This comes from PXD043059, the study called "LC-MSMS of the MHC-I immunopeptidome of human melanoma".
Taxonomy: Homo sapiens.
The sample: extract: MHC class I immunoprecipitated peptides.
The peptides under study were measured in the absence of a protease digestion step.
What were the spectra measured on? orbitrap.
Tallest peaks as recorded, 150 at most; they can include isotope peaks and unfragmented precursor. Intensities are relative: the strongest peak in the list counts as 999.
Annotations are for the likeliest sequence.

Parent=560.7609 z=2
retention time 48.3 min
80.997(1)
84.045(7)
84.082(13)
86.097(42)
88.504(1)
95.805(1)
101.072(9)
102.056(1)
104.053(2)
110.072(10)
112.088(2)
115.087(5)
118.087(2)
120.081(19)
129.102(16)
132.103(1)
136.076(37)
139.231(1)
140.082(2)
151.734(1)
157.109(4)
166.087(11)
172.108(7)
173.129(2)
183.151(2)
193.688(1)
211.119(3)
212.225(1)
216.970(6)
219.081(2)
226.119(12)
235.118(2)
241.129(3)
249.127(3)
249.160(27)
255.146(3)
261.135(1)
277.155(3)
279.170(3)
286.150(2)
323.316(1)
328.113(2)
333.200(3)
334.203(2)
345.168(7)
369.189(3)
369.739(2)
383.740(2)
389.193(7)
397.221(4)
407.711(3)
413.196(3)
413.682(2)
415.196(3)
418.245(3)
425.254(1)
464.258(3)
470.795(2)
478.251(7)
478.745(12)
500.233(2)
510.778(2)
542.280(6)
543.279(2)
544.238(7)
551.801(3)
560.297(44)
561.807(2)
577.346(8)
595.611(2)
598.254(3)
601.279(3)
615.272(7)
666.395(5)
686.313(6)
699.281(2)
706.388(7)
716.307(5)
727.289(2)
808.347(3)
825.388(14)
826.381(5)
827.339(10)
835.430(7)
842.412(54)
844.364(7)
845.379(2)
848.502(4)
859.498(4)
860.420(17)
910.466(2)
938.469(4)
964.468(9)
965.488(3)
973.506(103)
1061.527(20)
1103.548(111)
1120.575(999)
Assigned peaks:
* 118.087 = y1
* 255.146 = y2
* 369.189 = y3
* 500.233 = y4
* 601.279 = y5
* 716.307 = y6
* 844.364 = y7
* 277.155 = b2
* 699.281 = y6-NH3
* 827.339 = y7-NH3
* 413.682 = y7-H2O^2+
* 249.160 = a2
* 84.045 = imm(Q-NH3)
* 86.097 = imm(L/I)
* 101.072 = imm(Q)
* 104.053 = imm(M)
* 110.072 = imm(H)
* 136.076 = imm(Y)
Putative peptide: YLQDTMNHV
Assignment confidence: low, 60%
Apparently also in the isolation window: REEEAARLF [z=2] - y1 166.087, y2 279.170, b2 286.150, b3 415.196, b4 544.238, y5 577.346, b5 615.272, b6 686.313, y6 706.388, y7 835.430, b7 842.412, y8 964.468